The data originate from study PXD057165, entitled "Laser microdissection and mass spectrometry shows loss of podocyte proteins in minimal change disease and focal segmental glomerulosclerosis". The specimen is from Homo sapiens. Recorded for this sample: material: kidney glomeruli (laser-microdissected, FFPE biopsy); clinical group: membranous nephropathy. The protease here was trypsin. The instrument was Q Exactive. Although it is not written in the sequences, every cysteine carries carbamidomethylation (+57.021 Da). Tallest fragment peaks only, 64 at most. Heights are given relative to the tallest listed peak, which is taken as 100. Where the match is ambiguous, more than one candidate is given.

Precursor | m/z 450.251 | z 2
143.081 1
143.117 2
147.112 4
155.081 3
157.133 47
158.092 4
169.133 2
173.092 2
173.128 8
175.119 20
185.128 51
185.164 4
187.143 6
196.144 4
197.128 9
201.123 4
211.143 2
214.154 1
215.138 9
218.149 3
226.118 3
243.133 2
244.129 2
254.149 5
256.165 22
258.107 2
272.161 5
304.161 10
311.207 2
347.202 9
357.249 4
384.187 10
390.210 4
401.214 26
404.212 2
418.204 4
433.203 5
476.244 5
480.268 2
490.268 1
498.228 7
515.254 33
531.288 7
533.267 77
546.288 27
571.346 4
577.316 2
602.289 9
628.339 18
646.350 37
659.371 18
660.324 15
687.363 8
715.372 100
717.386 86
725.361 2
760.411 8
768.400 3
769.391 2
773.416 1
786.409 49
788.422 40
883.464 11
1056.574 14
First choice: LASLNPER
Confidence in the match: very high, 99%
PTMs: none
Chemical formula: C38H66N12O13
Calculated mass: 898.4872 Da
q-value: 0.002
Protein match: Collagen alpha-3(IV) chain (COL4A3, Q01955)
Residues: 1633-1640
Protein's organism: Homo sapiens
Observed mass: 898.487 Da
Residues the ladder does not order: none
Matched peaks:
ion	m/z
a2	157.133
y1-NH3	158.092
internal SL-CO	173.128
y1	175.119
b2	185.128
internal SL	201.123
b3-H2O	254.149
b3	272.161
y2	304.161
y3-NH3	384.187
y3	401.214
y4-NH3	498.228
y4	515.254
y5	628.339
y6	715.372
y7-H2O	768.400
y7	786.409